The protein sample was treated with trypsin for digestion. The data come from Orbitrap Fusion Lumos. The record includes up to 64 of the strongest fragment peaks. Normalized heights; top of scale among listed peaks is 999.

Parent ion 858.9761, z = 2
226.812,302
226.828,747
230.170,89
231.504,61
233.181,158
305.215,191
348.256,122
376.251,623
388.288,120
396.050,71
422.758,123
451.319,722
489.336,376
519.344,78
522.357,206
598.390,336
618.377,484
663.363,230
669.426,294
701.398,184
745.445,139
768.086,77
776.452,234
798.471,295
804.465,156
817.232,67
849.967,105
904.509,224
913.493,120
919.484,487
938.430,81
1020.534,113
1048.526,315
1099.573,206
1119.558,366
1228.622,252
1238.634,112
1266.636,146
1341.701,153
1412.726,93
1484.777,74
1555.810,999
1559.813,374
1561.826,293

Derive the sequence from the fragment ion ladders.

The precursor at m/z 858.9761, charge 2+, has a neutral mass of 1715.938 Da.

Beginning at water plus a proton (19.018), read the y ions from the C-terminus:
y1 451.319: +432.301 = K(+304.21)
y2 598.390: +147.071 = F
y3 669.426: +71.036 = A
y4 798.471: +129.045 = E
y5 913.493: +115.022 = D
y6 1099.573: +186.080 = W
y7 1228.622: +129.049 = E
y8 1341.701: +113.079 = L/I
What is left from the last y ion to MH+: 375.24 = A with the terminal +304.21

In the b series, reading runs from the N-terminus and begins at a proton (1.007):
b1 376.251: +375.244 = A with the terminal +304.21
b2 489.336: +113.085 = L/I
b3 618.377: +129.041 = E
b4 804.465: +186.088 = W
b5 919.484: +115.019 = D
b6 1048.526: +129.042 = E
b7 1119.558: +71.032 = A
b8 1266.636: +147.078 = F
Beyond the last b ion, up to the whole peptide (MH+, less water): 432.30 = K(+304.21)

Match: (+304.21)-AIEWDEAFK(+304.21), calculated mass 1715.938 Da. Telling L from I takes more than these masses.

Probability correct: 0.99
Assigned peaks:
m/z 305.215: cleaved tag
m/z 348.256: a(1)
m/z 376.251: b(1)
m/z 451.319: y(1)
m/z 489.336: b(2)
m/z 598.390: y(2)
m/z 618.377: b(3)
m/z 669.426: y(3)
m/z 798.471: y(4)
m/z 804.465: b(4)
m/z 849.967: prec-18^2
m/z 913.493: y(5)
m/z 919.484: b(5)
m/z 1020.534: a(6)
m/z 1048.526: b(6)
m/z 1099.573: y(6)
m/z 1119.558: b(7)
m/z 1228.622: y(7)
m/z 1238.634: a(8)
m/z 1266.636: b(8)
m/z 1341.701: y(8)